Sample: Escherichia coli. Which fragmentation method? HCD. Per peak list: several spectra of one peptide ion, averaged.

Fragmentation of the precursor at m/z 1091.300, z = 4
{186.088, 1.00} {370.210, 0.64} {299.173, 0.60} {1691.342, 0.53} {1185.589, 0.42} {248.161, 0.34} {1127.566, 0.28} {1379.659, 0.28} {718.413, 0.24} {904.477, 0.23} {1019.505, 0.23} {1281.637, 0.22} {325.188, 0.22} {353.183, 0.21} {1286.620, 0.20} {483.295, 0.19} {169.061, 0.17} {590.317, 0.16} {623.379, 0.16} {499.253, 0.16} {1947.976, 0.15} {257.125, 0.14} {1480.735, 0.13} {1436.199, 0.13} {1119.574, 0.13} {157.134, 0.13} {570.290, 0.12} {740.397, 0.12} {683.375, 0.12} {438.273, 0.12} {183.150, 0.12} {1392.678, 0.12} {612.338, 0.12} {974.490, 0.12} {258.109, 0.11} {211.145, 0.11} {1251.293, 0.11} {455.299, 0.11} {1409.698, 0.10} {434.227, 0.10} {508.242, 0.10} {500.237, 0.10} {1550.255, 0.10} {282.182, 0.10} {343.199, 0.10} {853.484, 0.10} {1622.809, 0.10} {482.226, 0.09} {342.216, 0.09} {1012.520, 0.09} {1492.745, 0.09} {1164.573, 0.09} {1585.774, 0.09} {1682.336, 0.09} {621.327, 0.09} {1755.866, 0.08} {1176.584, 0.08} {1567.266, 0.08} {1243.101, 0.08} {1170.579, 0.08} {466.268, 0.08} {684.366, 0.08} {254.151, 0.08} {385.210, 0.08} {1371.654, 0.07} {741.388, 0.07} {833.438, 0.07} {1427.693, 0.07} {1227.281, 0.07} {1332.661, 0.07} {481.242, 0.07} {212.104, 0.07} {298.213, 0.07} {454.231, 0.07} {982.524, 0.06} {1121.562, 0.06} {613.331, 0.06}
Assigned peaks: 248.161 [y2] | 434.227 [y4] | 590.317 [y6] | 718.413 [y7] | 833.438 [y8] | 904.477 [y9] | 1019.505 [y10] | 1281.637 [y12] | 1409.698 [y13] | 1480.735 [y14] | 1622.809 [y16] | 1947.976 [y19] | 974.490 [y19++] | 1185.589 [y23++] | 1243.101 [y24++] | 1286.620 [y25++] | 1379.659 [y26++] | 1436.199 [y27++] | 1492.745 [y28++] | 1550.255 [y29++] | 1585.774 [y30++] | 1127.566 [y32+++] | 1170.579 [y33+++] | 1227.281 [y35+++] | 186.088 [b2] | 299.173 [b3] | 370.210 [b4] | 483.295 [b5] | 612.338 [b6] | 683.375 [b7] | 740.397 [b8] | 853.484 [b9] | 982.524 [b10] | 1392.678 [y13-NH3] | 1176.584 [y23-H2O++] | 1427.693 [y27-NH3++] | 1682.336 [y32-NH3++] | 169.061 [b2-NH3] | 353.183 [b4-NH3] | 466.268 [b5-NH3] | 342.216 [a4] | 455.299 [a5] | 183.150 [internal PL-CO] | 211.145 [internal PL] | 258.109 [internal EAG] | 282.182 [internal PLA] | 298.213 [internal IAI] | 385.210 [internal AIEA] | 623.379 [internal PLADLL] | 613.331 [b6 isotope] | 741.388 [b8 isotope]
Rank 1: GQIAIEAGLEPLADLLWSDPSHTPEVAAAQYVDADKGVADTK
ID confidence: 99%
Runners-up: none
PTMs: none
Elemental formula: C193H301N49O66
Calculated monoisotopic mass: 4361.1703 Da
Cleavages seen: 29 of 41
Order taken from the database: G1-Q2, P11-L12, P20-T23, P24-V26, Y31-V32, G37-V38, A39-D40, T41-K42